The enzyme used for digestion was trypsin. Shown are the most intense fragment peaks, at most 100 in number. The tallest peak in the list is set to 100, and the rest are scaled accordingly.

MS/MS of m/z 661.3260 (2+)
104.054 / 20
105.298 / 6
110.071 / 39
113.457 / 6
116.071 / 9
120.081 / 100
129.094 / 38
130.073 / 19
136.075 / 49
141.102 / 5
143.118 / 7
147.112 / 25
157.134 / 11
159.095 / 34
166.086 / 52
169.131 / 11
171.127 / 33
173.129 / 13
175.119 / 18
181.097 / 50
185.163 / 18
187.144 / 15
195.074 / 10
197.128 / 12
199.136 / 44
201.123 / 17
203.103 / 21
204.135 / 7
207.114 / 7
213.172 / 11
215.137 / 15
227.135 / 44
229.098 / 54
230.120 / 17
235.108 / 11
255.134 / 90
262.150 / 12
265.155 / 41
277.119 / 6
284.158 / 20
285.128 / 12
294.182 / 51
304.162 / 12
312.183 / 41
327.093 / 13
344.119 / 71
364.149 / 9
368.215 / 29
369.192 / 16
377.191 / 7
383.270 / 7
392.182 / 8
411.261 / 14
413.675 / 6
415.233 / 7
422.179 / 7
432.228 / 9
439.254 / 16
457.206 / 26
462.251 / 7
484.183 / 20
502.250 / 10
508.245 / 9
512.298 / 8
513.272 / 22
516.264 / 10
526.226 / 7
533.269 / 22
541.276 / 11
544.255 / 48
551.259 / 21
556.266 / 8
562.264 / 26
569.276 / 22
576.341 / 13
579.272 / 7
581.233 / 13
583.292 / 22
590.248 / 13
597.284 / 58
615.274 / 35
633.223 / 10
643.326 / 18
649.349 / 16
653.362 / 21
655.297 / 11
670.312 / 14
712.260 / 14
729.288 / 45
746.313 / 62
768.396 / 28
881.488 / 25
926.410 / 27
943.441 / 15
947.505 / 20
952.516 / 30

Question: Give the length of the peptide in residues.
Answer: 12 residues in total.

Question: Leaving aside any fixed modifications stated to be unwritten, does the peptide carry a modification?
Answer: No, there is none to report.

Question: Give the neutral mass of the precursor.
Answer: It is 1320.637 Da, since (m/z − 1.00728) × 2 gives that value.

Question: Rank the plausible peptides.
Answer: NNDISAMPTLVF (secure)

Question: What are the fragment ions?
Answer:
y(1): 166.086
y(2): 265.155
y(5): 576.341
b(2): 229.098
b(3): 344.119
b(4): 457.206
b(6): 615.274
b(7): 746.313
b(3)-NH3: 327.093
b(5)-H2O: 526.226
b(7)-NH3: 729.288
b(9)-H2O: 926.410
PTLV internal: 411.261
imm M: 104.054
imm F: 120.081

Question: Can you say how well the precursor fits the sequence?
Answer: The calculated m/z equals 661.3265; accordingly, the error equals -0.7 ppm.

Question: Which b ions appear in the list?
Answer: b2, b3, b4, b6 and b7.

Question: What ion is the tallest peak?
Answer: m/z 120.081 is identified as imm F, representing the immonium ion of phenylalanine.

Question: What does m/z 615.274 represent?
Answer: Ion: b(6). m/z: 615.274. Corresponds to the first 6 residues (NNDISA), charge 1+.